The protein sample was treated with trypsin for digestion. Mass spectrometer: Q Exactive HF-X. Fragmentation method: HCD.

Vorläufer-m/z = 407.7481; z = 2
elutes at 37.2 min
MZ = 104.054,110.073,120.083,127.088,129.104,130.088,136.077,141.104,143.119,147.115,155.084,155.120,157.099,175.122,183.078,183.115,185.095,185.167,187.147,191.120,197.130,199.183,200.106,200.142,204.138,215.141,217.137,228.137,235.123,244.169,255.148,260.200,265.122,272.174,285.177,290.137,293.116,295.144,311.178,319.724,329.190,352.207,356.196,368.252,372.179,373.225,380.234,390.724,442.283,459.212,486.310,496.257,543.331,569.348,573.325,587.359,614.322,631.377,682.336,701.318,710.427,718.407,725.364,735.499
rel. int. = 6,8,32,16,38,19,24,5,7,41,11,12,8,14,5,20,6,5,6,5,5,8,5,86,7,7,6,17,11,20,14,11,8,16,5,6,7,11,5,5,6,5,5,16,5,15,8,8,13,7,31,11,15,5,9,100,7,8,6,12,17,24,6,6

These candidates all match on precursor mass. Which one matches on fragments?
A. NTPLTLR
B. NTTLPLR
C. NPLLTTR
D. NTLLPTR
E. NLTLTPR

(E)
Series b and y, matched ions: 1 for A, 1 for B, 1 for C, 3 for D and 6 for E.

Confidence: 99%
Ions assigned:
587.359	y5
200.142	a2
486.310	y4
228.137	b2
272.174	y2
373.225	y3
175.122	y1
255.148	y2-17
329.190	b3
311.178	b3-18
569.348	y5-18
285.177	y5-18^2
356.196	y3-17